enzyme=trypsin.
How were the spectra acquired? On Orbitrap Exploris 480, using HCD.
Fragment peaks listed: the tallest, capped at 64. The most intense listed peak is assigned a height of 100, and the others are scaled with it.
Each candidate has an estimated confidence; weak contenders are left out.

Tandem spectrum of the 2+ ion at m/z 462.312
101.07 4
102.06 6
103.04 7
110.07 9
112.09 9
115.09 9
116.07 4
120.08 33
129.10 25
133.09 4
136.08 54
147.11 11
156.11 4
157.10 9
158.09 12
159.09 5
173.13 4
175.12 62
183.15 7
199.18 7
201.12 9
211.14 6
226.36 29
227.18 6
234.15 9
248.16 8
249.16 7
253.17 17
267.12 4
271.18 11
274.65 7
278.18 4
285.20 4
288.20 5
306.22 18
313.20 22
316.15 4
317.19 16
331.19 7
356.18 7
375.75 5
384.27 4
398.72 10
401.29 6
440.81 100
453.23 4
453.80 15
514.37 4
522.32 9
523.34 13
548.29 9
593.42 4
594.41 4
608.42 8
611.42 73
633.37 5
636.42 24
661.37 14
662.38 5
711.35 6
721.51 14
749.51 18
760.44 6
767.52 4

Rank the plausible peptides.
1) [Carbamyl]-LRPIILR (0.85)

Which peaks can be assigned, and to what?
112.09 is imm(R-NH3), 129.10 is a1+, 157.10 is b1+, 158.09 is y1-NH3+, 175.12 is y1+, 183.15 is internal PI-CO, 199.18 is internal II-CO, 211.14 is internal PI, 227.18 is internal II, 253.17 is b4-H2O++, 271.18 is y2-NH3+, 285.20 is a2+, 288.20 is y2+, 306.22 is y5++, 313.20 is b2+, 375.75 is y6-NH3++, 384.27 is y6++, 401.29 is y3+, 453.80 is parent-NH3++, 514.37 is y4+, 523.34 is b4+, 608.42 is a5+, 611.42 is y5+, 636.42 is b5+, 721.51 is a6+, 749.51 is b6+, 767.52 is y6+

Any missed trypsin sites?
None.

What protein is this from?
Protein phosphatase 1 regulatory subunit 3D (PPP1R3D, O95685), residues 64 to 70.